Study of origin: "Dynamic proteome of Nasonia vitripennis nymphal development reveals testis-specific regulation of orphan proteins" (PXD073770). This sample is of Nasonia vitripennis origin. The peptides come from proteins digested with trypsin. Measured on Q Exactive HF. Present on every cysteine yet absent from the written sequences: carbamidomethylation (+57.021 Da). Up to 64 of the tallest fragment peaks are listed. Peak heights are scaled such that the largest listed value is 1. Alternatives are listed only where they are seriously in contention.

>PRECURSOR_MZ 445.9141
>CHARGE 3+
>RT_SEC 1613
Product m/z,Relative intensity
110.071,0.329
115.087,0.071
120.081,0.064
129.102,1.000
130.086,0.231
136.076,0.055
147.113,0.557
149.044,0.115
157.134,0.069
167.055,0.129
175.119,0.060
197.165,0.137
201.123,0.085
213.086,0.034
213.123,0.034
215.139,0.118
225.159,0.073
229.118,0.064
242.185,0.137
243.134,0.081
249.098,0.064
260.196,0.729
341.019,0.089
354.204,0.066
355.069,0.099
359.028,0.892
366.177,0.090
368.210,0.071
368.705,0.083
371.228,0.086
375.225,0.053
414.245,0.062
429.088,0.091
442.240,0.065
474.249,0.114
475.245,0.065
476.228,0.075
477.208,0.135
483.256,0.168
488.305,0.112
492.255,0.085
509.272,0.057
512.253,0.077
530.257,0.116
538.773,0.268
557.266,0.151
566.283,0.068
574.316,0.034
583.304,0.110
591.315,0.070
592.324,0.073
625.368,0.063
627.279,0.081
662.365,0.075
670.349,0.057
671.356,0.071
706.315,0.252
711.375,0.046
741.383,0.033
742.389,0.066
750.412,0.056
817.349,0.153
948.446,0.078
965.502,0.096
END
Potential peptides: {"KLEPDQHLDIK": 0.99}
Elemental formula: C59H98N16O19 | Monoisotopic mass: 1334.7194 Da | Mass error: +0.8 ppm | Bonds covered: 8 of 10 | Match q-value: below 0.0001 | Organism: Nasonia vitripennis | Observed mass: 1334.720 Da
Fragment matches: 147.113 = y1, 260.196 = y2, 375.225 = y3, 488.305 = y4, 625.368 = y5, 965.502 = y8, 483.256 = y8++, 242.185 = b2, 371.228 = b3, 583.304 = b5, 711.375 = b6, 538.773 = b9++, 129.102 = y1-H2O, 130.086 = y1-NH3, 368.210 = y6-H2O++, 368.705 = y6-NH3++, 474.249 = y8-H2O++, 225.159 = b2-NH3, 354.204 = b3-NH3, 566.283 = b5-NH3, 530.257 = b9-NH3++, 201.123 = int(LD-CO), 213.086 = int(PD), 215.139 = int(LE-CO), 229.118 = int(LD), 243.134 = int(LE), 366.177 = int(HLD), 706.315 = int(PDQHLD), 110.071 = imm(H)
Further peaks fit a co-eluting peptide: HGPISVAIDASHK [z=3] - 442.240 = y4, 492.255 = b5, 557.266 = y5, 662.365 = b7, 670.349 = y6, 741.383 = y7